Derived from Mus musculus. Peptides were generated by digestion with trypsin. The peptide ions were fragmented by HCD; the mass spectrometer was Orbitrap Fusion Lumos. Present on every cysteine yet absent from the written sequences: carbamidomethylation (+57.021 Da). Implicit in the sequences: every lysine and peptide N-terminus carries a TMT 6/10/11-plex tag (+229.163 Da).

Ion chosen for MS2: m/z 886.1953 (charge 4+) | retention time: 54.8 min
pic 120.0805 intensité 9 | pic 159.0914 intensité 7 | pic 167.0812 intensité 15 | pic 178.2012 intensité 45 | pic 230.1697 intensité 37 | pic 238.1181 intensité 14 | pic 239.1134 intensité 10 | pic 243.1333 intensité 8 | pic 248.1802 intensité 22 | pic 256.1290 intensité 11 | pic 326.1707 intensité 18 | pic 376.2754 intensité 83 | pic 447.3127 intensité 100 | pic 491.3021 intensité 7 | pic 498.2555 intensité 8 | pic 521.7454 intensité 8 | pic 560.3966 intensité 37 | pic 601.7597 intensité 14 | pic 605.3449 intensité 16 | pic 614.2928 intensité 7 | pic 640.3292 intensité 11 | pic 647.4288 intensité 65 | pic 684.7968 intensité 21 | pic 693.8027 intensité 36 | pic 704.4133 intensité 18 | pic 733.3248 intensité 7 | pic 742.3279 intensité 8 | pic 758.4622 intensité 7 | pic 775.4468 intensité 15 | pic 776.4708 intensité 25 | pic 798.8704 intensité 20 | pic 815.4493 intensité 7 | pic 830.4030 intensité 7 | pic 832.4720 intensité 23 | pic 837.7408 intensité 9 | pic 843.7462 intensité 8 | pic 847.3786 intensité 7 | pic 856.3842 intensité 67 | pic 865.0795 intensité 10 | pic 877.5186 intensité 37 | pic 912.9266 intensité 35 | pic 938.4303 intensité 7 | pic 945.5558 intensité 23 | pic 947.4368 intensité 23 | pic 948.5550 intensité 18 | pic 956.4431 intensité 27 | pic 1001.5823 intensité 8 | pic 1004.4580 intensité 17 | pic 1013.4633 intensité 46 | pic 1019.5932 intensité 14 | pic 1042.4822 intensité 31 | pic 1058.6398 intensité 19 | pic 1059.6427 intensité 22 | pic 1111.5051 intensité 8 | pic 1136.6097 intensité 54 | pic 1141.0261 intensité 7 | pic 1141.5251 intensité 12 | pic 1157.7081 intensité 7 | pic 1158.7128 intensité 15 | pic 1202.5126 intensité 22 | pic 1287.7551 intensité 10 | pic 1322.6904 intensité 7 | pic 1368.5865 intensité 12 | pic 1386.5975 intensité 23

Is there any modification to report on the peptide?
No, there is none to report.

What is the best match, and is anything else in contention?
THTTCPDCPSPIDLSNPSALEAATESLAK, confident

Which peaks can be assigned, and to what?
447.3127 (y(2)), 376.2754 (y(1)), 856.3842 (b(13)++), 647.4288 (y(4)), 1013.4633 (b(16)++), 230.1697 (intact tag), 560.3966 (y(3)), 877.5186 (y(6)), 693.8027 (b(10)++), 912.9266 (b(14)++), 1042.4822 (b(7)), 956.4431 (b(15)++), 776.4708 (y(5)), 1386.5975 (b(10)), 947.4368 (b(15)-H2O++), 1202.5126 (b(8)), 684.7968 (b(10)-H2O++), 798.8704 (b(12)++), 948.5550 (y(7)), 326.1707 (internal-PID), 1004.4580 (b(16)-H2O++), 601.7597 (b(8)++), 238.1181 (internal-PSA-H2O), 1019.5932 (y(8)), 1141.5251 (b(19)++ isotope), 1368.5865 (b(10)-H2O), 256.1290 (internal-PSA), 640.3292 (internal-PIDLSN), 239.1134 (internal-HT), 243.1333 (internal-LE), 742.3279 (b(11)++), 1001.5823 (y(8)-H2O), 498.2555 (internal-PSALE), 521.7454 (b(7)++), 758.4622 (y(5)-H2O), 733.3248 (b(11)-H2O++), 830.4030 (b(5)), 847.3786 (b(13)-H2O++), 1141.0261 (b(19)++)

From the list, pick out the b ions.
b5, b7, b8, b10, b11, b12, b13, b14, b15, b16 and b19.